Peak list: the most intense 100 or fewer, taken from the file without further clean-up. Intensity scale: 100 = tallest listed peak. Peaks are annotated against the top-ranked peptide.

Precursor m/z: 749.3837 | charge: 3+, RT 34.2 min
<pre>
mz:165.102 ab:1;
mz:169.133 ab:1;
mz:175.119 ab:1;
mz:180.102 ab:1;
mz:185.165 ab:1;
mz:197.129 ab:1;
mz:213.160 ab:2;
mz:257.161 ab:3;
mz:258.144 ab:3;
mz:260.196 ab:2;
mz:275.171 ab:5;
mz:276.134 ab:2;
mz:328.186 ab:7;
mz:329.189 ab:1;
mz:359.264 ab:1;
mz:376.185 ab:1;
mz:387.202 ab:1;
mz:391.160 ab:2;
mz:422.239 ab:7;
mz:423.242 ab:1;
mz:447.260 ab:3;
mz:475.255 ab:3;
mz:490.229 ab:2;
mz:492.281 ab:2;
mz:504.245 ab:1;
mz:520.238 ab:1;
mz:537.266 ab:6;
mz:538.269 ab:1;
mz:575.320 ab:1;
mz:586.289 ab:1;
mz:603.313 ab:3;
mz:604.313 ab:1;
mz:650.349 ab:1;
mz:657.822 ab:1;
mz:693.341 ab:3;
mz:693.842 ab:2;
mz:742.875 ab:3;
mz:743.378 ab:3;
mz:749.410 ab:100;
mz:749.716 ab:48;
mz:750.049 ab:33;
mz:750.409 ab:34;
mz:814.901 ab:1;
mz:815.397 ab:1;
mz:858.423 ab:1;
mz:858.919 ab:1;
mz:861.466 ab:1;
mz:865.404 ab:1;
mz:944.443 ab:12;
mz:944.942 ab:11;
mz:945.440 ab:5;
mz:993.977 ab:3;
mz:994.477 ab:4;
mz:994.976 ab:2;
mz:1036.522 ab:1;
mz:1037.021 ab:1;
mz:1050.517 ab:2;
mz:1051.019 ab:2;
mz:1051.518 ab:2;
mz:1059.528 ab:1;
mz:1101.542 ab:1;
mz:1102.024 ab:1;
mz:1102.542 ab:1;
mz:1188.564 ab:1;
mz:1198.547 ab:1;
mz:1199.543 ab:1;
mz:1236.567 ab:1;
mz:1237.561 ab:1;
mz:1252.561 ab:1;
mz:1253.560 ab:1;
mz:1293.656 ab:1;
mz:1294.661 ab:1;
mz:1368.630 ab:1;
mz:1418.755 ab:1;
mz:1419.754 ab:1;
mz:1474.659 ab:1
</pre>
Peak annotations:
260.196	y2
359.264	y3
861.466	y9
1418.755	y16
657.822	b13^2+
693.341	b14^2+
742.875	b15^2+
814.901	b17^2+
858.423	b18^2+
944.443	b20^2+
993.977	b21^2+
1050.517	b22^2+
650.349	y15-H2O^2+
1198.547	b12-NH3
743.378	p-H2O^3+
185.165	VL-CO internal
213.160	VL internal
258.144	AVS internal
328.186	DVL internal
329.189	DVL internal 13C
693.842	b14^2+ 13C
815.397	b17^2+ 13C
858.919	b18^2+ 13C
944.942	b20^2+ 13C
945.440	b20^2+ 13C2
994.477	b21^2+ 13C
994.976	b21^2+ 13C2
1051.019	b22^2+ 13C
1051.518	b22^2+ 13C2
1199.543	b12-NH3 13C
1419.754	y16 13C
Ranked matches: {"ARADREETTGGAVAVSGSGDVLK": "90%"}
PTMs: none
Precursor error: -0.3 ppm
Share of listed intensity explained: 22%
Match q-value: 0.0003
Organism: Mus musculus
Observed mass: 2245.129 Da
Residues the ladder does not order: A1-E7, T8-V13, S16-G17, G19-D20

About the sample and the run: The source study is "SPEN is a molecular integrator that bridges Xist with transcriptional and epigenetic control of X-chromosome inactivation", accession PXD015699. The sample was prepared from Mus musculus. Recorded for this sample: material: nuclear extract; extract: GFP-trap immunoprecipitate. Digestion protease: trypsin. Data were collected with HCD fragmentation on Q Exactive HF-X.